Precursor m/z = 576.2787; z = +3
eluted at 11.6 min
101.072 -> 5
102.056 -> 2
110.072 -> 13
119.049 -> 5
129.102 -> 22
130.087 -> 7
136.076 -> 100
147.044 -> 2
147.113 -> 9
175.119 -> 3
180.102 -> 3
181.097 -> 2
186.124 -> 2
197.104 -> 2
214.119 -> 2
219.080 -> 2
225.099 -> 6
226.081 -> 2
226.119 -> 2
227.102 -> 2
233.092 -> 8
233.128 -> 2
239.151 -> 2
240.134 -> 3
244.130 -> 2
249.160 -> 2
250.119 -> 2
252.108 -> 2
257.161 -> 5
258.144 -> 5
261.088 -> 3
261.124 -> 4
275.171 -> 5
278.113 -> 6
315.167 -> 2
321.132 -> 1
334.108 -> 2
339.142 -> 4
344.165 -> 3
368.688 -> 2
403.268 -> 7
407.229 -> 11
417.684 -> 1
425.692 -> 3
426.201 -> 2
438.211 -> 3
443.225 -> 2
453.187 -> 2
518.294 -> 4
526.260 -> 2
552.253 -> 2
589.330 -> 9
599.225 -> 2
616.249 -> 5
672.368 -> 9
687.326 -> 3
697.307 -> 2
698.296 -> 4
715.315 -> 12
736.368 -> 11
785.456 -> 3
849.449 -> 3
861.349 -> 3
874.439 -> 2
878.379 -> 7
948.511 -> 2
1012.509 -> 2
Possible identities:
1. YNSHNVYIM(ox)ADKQK: 99%
Mods: oxidation on M9
Monoisotopic mass: 1725.8145 Da
Error: -0.1 ppm
Explained intensity: 81%
Organism: Aequorea victoria
Precursor neutral mass: 1725.814 Da
Residues the ladder does not order: Y1-N2, S3-N5
Ion assignments: 147.11 [y1]; 275.17 [y2]; 403.27 [y3]; 518.29 [y4]; 589.33 [y5]; 736.37 [y6]; 368.69 [y6^2+]; 849.45 [y7]; 1012.51 [y8]; 278.11 [b2]; 616.25 [b5]; 715.32 [b6]; 878.38 [b7]; 129.10 [y1-H2O]; 130.09 [y1-NH3]; 257.16 [y2-H2O]; 258.14 [y2-NH3]; 672.37 [y6-CH4SO]; 785.46 [y7-CH4SO]; 948.51 [y8-CH4SO]; 261.09 [b2-NH3]; 599.23 [b5-NH3]; 697.31 [b6-H2O]; 698.30 [b6-NH3]; 861.35 [b7-NH3]; 250.12 [a2]; 687.33 [a6]; 186.12 [int(NV-CO)]; 197.10 [int(SH-CO)]; 214.12 [int(NV)]; 219.08 [int(M(ox)A)]; 225.10 [int(SH)]; 244.13 [int(DK)]; 252.11 [int(HN)]; 315.17 [int(ADK)]; 321.13 [int(NSH-H2O)]; 334.11 [int(M(ox)AD)]; 339.14 [int(NSH)]; 438.21 [int(SHNV)]; 443.23 [int(ADKQ)]; 453.19 [int(NSHN)]; 101.07 [imm. Q]; 110.07 [imm. H]; 136.08 [imm. Y]

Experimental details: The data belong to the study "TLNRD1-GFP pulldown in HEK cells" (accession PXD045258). The analysed material came from Homo sapiens. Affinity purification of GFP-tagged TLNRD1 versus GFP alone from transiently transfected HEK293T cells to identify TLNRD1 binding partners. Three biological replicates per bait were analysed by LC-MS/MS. Sample conditions: strain: HEK293T; material: cell lysate; genotype: transient expression of GFP; treatment: GFP bait (control); medium: DMEM with 10% fetal bovine serum; extract: GFP-Trap pulldown. The digestion used trypsin. Fragmentation was carried out by HCD, with Orbitrap Fusion Lumos as the instrument.